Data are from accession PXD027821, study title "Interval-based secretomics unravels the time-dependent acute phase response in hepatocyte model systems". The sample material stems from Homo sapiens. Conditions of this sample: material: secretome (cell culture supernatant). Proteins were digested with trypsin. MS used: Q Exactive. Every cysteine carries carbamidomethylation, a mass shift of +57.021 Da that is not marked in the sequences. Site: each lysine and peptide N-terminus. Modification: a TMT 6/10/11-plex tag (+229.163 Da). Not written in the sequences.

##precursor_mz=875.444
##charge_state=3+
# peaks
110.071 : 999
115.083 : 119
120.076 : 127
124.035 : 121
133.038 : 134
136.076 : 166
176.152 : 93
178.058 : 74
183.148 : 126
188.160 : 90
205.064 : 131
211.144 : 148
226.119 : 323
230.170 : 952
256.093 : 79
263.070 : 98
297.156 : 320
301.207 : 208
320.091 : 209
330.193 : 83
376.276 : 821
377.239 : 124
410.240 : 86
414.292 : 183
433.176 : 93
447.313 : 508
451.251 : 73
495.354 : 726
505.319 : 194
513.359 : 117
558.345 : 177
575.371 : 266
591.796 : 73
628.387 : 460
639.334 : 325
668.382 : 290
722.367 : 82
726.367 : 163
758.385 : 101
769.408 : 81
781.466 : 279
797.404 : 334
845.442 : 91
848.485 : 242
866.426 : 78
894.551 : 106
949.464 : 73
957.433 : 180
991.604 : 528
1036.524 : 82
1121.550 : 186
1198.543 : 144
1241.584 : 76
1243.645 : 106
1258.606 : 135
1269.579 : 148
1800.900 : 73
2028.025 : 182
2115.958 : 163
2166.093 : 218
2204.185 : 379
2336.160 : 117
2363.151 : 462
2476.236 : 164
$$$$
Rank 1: FFDSACTM[Oxidation]GAYHPLLYEK
Confidence in the match: 85%
Other contenders: FFDSACTMGAYH[Oxidation]PLLYEK, probability 5%
Same sequence; the site is what is uncertain.
Modifications: oxidation on M8; Backbone bonds with an ion: 11 of 17; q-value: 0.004; Protein's organism: Homo sapiens; Neutral mass: 2623.310 Da; Order taken from the database: F2-D3, T7-H12
Peaks accounted for, taking the likeliest candidate: 110.071 -> H immonium, 136.076 -> Y immonium, 230.170 -> whole tag, 376.276 -> y1, 377.239 -> b1, 505.319 -> y2, 639.334 -> b3, 668.382 -> y3, 726.367 -> b4, 769.408 -> a5, 781.466 -> y4, 797.404 -> b5, 894.551 -> y5, 957.433 -> b6, 991.604 -> y6, 1198.543 -> b9-64, 1269.579 -> b10-64